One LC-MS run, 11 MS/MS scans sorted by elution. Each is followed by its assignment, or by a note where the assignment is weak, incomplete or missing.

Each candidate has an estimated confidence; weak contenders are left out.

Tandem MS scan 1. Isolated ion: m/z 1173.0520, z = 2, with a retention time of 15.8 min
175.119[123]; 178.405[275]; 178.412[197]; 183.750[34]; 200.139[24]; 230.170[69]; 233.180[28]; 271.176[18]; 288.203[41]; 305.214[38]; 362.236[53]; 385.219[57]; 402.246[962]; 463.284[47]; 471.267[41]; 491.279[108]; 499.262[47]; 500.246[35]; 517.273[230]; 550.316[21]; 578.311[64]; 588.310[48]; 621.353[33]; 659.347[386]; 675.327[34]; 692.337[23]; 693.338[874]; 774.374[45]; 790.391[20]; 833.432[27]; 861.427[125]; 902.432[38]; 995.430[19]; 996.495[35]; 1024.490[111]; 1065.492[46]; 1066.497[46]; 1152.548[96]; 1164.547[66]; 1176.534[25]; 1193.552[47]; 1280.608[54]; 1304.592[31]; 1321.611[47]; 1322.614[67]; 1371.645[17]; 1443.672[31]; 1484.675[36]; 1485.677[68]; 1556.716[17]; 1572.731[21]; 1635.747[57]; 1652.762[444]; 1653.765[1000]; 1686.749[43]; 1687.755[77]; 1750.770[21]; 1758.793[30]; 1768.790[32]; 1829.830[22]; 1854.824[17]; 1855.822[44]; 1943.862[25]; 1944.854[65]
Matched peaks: y1+ 175.119, y2+ 288.203, y3+ 402.246, y4+ 517.273, y5+ 588.310, y6+ 659.347, y7+ 774.374, y8+ 902.432, y9+ 1065.492, y10+ 1193.552, y11+ 1321.611, y12+ 1484.675, y14+ 1652.762, y16+ 1854.824, b1+ 362.236, b2+ 491.279, b3+ 578.311, b4+ 693.338, b5+ 790.391, b6+ 861.427, b7+ 1024.490, b8+ 1152.548, b9+ 1280.608, b10+ 1443.672, b12+ 1686.749, b15+ 1943.862, y2-NH3+ 271.176, y3-NH3+ 385.219, y4-H2O+ 499.262, y4-NH3+ 500.246, y10-NH3+ 1176.534, y11-NH3+ 1304.592, y14-NH3+ 1635.747, y15-NH3+ 1750.770, b4-H2O+ 675.327, a2+ 463.284, a3+ 550.316, a6+ 833.432, a7+ 996.495, parent-NH3++ 1164.547, cleaved tag 305.214, y9+ isotope 1066.497, y11+ isotope 1322.614, b12+ isotope 1687.755
ID: (tmtpro)-GESDPAYQQYQDAAN(deam)NLR (firm, 99%)
Formula: C93[13C]7H150N26[15N]2O37
Calculated monoisotopic mass: 2344.0892 Da
Explained intensity: 70%
Cleavages seen: 17 of 17
From protein: Protein disulfide-isomerase A4 (PDIA4, P13667)

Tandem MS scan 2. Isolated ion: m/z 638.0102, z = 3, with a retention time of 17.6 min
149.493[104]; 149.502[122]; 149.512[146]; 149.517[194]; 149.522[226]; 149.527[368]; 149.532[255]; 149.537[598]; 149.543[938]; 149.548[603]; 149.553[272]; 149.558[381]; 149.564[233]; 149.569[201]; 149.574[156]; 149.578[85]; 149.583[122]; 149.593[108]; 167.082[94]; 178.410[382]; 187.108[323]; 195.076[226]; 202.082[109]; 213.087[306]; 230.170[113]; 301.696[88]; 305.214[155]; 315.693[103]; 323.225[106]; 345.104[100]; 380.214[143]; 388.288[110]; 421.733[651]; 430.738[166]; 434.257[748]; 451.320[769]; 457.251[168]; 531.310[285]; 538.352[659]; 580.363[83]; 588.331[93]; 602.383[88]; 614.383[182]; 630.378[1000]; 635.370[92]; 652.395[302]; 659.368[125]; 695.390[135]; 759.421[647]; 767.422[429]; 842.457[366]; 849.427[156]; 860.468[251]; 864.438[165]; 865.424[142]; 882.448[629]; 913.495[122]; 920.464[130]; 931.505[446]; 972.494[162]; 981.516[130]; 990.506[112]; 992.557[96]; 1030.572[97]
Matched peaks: y1+ 451.320, y2+ 538.352, y3+ 652.395, y4+ 767.422, y5+ 882.448, y6+ 981.516, b1+ 434.257, b2+ 531.310, b3+ 630.378, b4+ 759.421, b5+ 860.468, b6+ 931.505, b7+ 1030.572, y3-NH3+ 635.370, y5-H2O+ 864.438, y5-NH3+ 865.424, b5-H2O+ 842.457, b6-H2O+ 913.495, a3+ 602.383, int NS 202.082, int DN(deam)N 345.104, cleaved tag 305.214
ID: (tmtpro)-EPVETAVDN(deam)NSK(tmtpro) (good, 95%); or (tmtpro)-EPVETAVDNN(deam)SK(tmtpro) (speculative, 5%)
Formula: C69[13C]14H136N16[15N]4O30
Calculated monoisotopic mass: 1911.0082 Da
Explained intensity: 45%
Cleavages seen: 11 of 11
From protein: Anamorsin (CIAPIN1, Q6FI81)

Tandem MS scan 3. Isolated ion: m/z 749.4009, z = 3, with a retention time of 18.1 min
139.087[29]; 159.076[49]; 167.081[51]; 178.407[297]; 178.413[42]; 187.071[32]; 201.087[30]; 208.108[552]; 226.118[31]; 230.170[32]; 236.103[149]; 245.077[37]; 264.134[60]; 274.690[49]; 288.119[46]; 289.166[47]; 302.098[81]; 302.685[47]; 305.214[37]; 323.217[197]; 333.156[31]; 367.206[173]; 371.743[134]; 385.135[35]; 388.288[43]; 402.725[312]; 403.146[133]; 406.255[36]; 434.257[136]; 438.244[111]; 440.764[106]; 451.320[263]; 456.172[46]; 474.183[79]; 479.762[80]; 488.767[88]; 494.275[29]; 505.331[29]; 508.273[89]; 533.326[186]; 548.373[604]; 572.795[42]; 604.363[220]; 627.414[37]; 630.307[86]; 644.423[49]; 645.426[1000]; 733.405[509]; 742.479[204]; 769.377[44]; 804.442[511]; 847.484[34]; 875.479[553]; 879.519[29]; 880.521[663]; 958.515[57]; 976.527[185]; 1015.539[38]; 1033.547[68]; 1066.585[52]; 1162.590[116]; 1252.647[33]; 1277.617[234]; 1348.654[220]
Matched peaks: y1+ 451.320, y2+ 548.373, y2++ 274.690, y3+ 645.426, y3++ 323.217, y4+ 742.479, y4++ 371.743, y5++ 406.255, b1+ 434.257, b2+ 533.326, b3+ 604.363, b4+ 733.405, b5+ 804.442, b6+ 875.479, b7+ 976.527, b8+ 1033.547, b9+ 1162.590, b10+ 1277.617, b11+ 1348.654, y3-H2O+ 627.414, y6-H2O+ 880.521, y6-H2O++ 440.764, y8-H2O+ 1066.585, y10-H2O+ 1252.647, b7-H2O+ 958.515, b8-H2O+ 1015.539, a2+ 505.331, a6+ 847.484, int S(-h2o)P-CO 139.087, int TG 159.076, int S(-h2o)P 167.081, int GE 187.071, int AE 201.087, int ED 245.077, int S(-h2o)PP 264.134, int TGE 288.119, int GED 302.098, int TGED 403.146, cleaved tag 305.214
ID: (tmtpro)-EVAEAATGEDASS(-h2o)PPPK(tmtpro) (fair, 70%); or (tmtpro)-EVAEAATGEDAS(-h2o)SPPPK(tmtpro) (speculative, 15%)
From protein: Synaptic vesicle membrane protein VAT-1 homolog (VAT1, Q99536)

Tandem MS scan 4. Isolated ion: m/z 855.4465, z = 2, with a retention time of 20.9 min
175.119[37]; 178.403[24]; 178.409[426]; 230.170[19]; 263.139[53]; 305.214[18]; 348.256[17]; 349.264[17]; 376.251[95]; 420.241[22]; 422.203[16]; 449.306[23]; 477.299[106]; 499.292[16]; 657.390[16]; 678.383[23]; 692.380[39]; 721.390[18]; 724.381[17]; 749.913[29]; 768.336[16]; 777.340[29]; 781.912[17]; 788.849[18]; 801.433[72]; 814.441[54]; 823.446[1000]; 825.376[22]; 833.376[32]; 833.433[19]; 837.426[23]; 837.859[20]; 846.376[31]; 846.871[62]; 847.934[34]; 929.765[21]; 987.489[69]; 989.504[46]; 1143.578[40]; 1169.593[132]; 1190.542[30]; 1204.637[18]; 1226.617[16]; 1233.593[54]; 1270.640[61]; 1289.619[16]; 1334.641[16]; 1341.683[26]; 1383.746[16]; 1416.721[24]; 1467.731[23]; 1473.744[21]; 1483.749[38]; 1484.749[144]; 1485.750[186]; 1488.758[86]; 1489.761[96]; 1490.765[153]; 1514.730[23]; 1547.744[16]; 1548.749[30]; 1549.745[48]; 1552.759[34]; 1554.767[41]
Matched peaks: y2+ 263.139, y9+ 989.504, y11+ 1233.593, y12+ 1334.641, b1+ 376.251, b2+ 477.299, b4+ 721.390, b11++ 724.381, y11-CH4SO+ 1169.593, y12-CH4SO+ 1270.640, b4-CH4SO+ 657.390, b11-CH4SO+ 1383.746, a1+ 348.256, a2+ 449.306, parent-CH4SO++ 823.446, cleaved tag 305.214
ID: (tmtpro)-ATPM(ox)PSRPSTTPF (tentative, 45%)

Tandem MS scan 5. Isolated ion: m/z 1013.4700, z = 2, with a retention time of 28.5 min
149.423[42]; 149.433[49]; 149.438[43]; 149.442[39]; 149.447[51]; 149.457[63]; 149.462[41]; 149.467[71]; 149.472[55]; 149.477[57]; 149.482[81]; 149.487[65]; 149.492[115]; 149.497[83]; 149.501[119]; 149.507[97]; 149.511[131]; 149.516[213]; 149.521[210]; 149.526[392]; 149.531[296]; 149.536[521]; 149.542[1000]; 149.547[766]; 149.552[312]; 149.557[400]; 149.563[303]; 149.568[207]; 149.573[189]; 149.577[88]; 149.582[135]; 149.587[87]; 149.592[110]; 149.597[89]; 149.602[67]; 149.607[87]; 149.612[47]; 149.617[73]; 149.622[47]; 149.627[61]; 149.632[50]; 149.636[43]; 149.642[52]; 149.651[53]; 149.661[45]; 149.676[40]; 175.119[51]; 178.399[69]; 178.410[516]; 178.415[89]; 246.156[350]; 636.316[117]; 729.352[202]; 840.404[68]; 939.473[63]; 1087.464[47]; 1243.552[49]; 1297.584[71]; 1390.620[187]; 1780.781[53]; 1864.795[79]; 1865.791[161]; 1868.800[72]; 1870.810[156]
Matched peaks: y1+ 175.119, y2+ 246.156, y7+ 729.352, y10+ 1087.464, y12+ 1243.552, y13+ 1390.620, b3+ 636.316, b5+ 840.404, b6+ 939.473, b9+ 1297.584, b14+ 1780.781
ID: (tmtpro)-SEDFGVNEDLAD(-h2o)SDAR (speculative, 15%); or (tmtpro)-SEDFGVNEDLADSD(-h2o)AR (speculative, 15%); or (tmtpro)-SEDFGVNEDLADS(-h2o)DAR (speculative, 10%)

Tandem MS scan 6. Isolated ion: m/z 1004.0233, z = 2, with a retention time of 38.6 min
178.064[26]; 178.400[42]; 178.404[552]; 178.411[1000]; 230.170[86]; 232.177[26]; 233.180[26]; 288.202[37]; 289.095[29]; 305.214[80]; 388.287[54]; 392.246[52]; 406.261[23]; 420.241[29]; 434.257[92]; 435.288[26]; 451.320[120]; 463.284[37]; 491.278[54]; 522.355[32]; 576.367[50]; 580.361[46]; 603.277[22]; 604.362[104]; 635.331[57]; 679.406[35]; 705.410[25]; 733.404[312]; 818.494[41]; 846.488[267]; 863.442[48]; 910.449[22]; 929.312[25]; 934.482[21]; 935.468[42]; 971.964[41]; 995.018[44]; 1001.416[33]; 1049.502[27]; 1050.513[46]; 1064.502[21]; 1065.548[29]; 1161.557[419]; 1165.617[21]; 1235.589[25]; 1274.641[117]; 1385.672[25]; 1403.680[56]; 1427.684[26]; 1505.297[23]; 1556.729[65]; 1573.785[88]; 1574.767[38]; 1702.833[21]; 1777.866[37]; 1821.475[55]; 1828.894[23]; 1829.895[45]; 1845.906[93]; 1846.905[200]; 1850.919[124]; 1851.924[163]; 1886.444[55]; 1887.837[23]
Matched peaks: y1+ 451.320, y2+ 580.361, y5+ 935.468, y6+ 1064.502, y7+ 1161.557, y8+ 1274.641, y9+ 1403.680, y11+ 1573.785, b1+ 434.257, b2+ 491.278, b3+ 604.362, b4+ 733.404, b5+ 846.488, b10+ 1427.684, b11+ 1556.729, y9-H2O+ 1385.672, a1+ 406.261, a2+ 463.284, a3+ 576.367, a4+ 705.410, a5+ 818.494, parent-H2O++ 995.018, cleaved tag 305.214
ID: (tmtpro)-EGLELPED(-h2o)EEEK(tmtpro) (tentative, 45%); or (tmtpro)-EGLELPEDE(-h2o)EEK(tmtpro) (speculative, 20%); or (tmtpro)-EGLELPEDEE(-h2o)EK(tmtpro) (speculative, 20%)

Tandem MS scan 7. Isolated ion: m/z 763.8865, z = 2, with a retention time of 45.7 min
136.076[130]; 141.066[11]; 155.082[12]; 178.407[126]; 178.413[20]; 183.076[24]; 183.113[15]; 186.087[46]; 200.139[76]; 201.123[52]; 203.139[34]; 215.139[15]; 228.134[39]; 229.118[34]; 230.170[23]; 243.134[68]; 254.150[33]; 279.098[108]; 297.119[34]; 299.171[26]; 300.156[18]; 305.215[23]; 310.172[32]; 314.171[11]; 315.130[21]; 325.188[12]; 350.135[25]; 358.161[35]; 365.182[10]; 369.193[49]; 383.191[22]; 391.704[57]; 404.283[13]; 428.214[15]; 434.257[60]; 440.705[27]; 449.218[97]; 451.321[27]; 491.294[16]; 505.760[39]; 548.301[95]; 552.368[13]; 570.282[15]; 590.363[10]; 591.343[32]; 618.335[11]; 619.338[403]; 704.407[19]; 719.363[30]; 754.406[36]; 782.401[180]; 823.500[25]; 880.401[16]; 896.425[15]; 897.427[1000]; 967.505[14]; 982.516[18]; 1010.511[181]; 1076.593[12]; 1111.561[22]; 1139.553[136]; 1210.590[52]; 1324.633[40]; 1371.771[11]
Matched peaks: y2+ 203.139, b1+ 434.257, b2+ 548.301, b3+ 619.338, b4+ 782.401, b5+ 897.427, b6+ 1010.511, b7+ 1139.553, b8+ 1210.590, b9+ 1324.633, y3-H2O+ 299.171, y3-NH3+ 300.156, b5-NH3+ 880.401, a3+ 591.343, a4+ 754.406, a6+ 982.516, a7+ 1111.561, int NA 186.087, int NL-CO 200.139, int DL-CO 201.123, int LE-CO 215.139, int NL 228.134, int DL 229.118, int LE 243.134, int YD 279.098, int EAN-H2O 297.119, int LEA 314.171, int EAN 315.130, int AYD 350.135, int DLE 358.161, int LEAN 428.214, Y immonium 136.076, cleaved tag 305.215
ID: (tmtpro)-ENAYDLEANLA (firm, 99%)
Formula: C60[13C]7H104N14[15N]2O24
Calculated monoisotopic mass: 1525.7585 Da
Explained intensity: 79%
Cleavages seen: 9 of 10
From protein: Eukaryotic translation initiation factor 3 subunit K (EIF3K, Q9UBQ5)

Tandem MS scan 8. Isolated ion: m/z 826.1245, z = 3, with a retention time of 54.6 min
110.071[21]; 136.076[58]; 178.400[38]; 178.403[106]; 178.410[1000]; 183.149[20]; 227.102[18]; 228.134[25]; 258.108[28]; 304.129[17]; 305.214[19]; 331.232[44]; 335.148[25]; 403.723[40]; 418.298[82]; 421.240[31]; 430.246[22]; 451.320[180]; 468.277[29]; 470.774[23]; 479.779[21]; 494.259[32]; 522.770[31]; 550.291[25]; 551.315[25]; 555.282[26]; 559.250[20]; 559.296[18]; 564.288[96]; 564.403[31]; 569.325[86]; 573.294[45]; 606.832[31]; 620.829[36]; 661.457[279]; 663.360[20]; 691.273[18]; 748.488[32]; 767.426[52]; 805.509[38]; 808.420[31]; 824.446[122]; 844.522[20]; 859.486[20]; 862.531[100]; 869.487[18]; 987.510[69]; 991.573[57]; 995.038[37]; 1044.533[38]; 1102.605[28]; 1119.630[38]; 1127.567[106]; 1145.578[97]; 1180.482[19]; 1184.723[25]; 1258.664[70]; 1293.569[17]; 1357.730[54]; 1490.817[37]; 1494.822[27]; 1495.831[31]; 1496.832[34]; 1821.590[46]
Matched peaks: y1+ 451.320, y2+ 564.403, y3+ 661.457, y3++ 331.232, y4+ 748.488, y5+ 805.509, y6+ 862.531, y7+ 991.573, y8+ 1119.630, b1+ 468.277, b2+ 569.325, b4+ 767.426, b5+ 824.446, b6+ 987.510, b7+ 1044.533, b8+ 1145.578, b9+ 1258.664, b10+ 1357.730, y6-H2O+ 844.522, y8-NH3+ 1102.605, b2-H2O+ 551.315, b8-H2O+ 1127.567, int VQ 228.134, int QE 258.108, Y immonium 136.076, cleaved tag 305.214
ID: (tmtpro)-YTPTGYGTLVQEGGSPIK(tmtpro) (firm, 99%)
Formula: C100[13C]14H180N22[15N]4O34
Calculated monoisotopic mass: 2475.3506 Da
Explained intensity: 44%
Cleavages seen: 16 of 17
From protein: Succinyl-CoA:3-ketoacid coenzyme A transferase 1, mitochondrial (OXCT1, P55809)

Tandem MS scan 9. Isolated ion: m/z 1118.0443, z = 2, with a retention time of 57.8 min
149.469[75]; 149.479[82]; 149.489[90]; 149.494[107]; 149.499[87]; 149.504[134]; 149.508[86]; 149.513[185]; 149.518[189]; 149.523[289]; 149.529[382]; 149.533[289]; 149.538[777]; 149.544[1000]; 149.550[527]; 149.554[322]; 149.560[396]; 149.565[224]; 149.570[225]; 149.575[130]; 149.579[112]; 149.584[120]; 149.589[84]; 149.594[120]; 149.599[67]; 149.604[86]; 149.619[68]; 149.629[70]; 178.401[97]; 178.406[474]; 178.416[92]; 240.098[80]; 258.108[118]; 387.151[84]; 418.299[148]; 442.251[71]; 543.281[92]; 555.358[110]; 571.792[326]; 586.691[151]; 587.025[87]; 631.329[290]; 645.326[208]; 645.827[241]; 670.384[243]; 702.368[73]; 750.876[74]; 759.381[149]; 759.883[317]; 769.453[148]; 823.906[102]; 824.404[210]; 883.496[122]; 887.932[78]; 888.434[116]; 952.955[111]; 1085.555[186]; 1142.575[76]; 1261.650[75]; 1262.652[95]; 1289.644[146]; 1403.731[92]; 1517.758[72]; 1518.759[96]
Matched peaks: b1+ 418.299, b2+ 555.358, b3+ 670.384, b4+ 769.453, b5+ 883.496, b7+ 1085.555, b8+ 1142.575, b8++ 571.792, b9+ 1289.644, b9++ 645.326, b11+ 1517.758, b11++ 759.381, b12++ 823.906, b13++ 887.932, a9+ 1261.650, b9++ isotope 645.827, b13++ isotope 888.434, a9+ isotope 1262.652, b11+ isotope 1518.759
ID: (tmtpro)-LHDVNSDGFLDEQELEA (firm, 99%)
Formula: C90[13C]7H148N22[15N]2O36
Calculated monoisotopic mass: 2234.0664 Da
Explained intensity: 24%
Cleavages seen: 11 of 16
From protein: Nucleobindin-2 (NUCB2, P80303)

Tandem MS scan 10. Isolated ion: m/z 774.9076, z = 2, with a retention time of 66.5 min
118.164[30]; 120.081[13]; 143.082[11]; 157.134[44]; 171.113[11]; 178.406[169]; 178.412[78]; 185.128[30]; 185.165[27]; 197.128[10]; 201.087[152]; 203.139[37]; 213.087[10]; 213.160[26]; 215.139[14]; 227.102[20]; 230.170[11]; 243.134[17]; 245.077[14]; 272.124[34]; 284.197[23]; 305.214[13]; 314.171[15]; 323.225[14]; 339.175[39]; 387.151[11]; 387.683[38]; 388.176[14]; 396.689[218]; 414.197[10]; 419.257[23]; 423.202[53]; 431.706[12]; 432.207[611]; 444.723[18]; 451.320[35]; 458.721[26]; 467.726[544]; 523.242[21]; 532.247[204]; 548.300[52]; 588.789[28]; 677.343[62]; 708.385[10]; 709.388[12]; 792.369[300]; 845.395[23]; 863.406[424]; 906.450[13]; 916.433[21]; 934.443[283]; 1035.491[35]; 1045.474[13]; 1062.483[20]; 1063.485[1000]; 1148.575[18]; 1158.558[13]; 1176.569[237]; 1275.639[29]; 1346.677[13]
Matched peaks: y2+ 203.139, b1+ 419.257, b2+ 548.300, b3+ 677.343, b4+ 792.369, b5+ 863.406, b6+ 934.443, b7+ 1063.485, b8+ 1176.569, b9+ 1275.639, b10+ 1346.677, y2-H2O+ 185.128, b5-H2O+ 845.395, b6-H2O+ 916.433, b7-H2O+ 1045.474, b8-H2O+ 1158.558, a6+ 906.450, a7+ 1035.491, a8+ 1148.575, int AA 143.082, int VA 171.113, int LV-CO 185.165, int AE 201.087, int LV 213.160, int EL-CO 215.139, int EL 243.134, int ED 245.077, int AAE 272.124, int LVA 284.197, int AEL 314.171, int EDAA 387.151, cleaved tag 305.214
ID: (tmtpro)-NEEDAAELVALA (firm, 99%)
Formula: C60[13C]7H110N14[15N]2O25
Calculated monoisotopic mass: 1547.8004 Da
Explained intensity: 56%
Cleavages seen: 10 of 11
From protein: Ubiquitin-like modifier-activating enzyme 1 (UBA1, P22314)

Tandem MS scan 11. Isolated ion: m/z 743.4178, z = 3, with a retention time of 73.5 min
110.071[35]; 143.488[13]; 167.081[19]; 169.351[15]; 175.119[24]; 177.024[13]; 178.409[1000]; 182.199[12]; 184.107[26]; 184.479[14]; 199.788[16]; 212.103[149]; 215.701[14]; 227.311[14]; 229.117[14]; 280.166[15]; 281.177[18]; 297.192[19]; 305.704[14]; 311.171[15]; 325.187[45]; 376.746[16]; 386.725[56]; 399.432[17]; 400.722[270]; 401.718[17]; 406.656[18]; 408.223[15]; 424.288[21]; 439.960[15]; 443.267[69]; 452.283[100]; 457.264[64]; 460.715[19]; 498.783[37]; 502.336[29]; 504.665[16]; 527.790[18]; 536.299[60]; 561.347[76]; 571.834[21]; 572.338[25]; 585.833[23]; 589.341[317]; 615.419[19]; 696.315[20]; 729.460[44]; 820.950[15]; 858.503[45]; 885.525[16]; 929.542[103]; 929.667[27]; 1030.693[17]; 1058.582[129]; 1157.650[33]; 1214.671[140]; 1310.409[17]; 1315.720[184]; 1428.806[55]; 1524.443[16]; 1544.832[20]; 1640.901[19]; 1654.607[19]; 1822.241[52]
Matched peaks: y1+ 175.119, y4+ 502.336, y5+ 615.419, y6+ 729.460, y7+ 858.503, y8+ 929.542, y9+ 1058.582, y10+ 1157.650, y11+ 1214.671, y12+ 1315.720, y13+ 1428.806, b1+ 452.283, b2+ 589.341, b4++ 400.722, b5++ 457.264, b7++ 536.299, b8++ 585.833, b6-H2O++ 498.783, b7-NH3++ 527.790, a1+ 424.288, a2+ 561.347, int PN-CO 184.107, int PN 212.103, int VE 229.117, int PNI 325.187, H immonium 110.071
ID: (tmtpro)-FHPNITGVEAENLLLTR (firm, 99%)
Formula: C94[13C]7H163N25[15N]2O29
Calculated monoisotopic mass: 2227.2286 Da
Explained intensity: 54%
Cleavages seen: 13 of 16
From protein: Tyrosine-protein phosphatase non-receptor type 11 (PTPN11, Q06124)

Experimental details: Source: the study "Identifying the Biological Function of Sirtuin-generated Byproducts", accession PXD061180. The sample was sourced from Homo sapiens. Experimental condition: strain: HCT116; material: cell lysate; extract: soluble fraction after 48-58 °C heat gradient; multiplexed treatments: water control, O-acetyl-ADP-ribose, ADP-ribose, nicotinamide, NAD, AMP (1 mM each). Digestion protease: trypsin. Fragmentation was carried out by HCD, with Orbitrap Fusion Lumos as the instrument.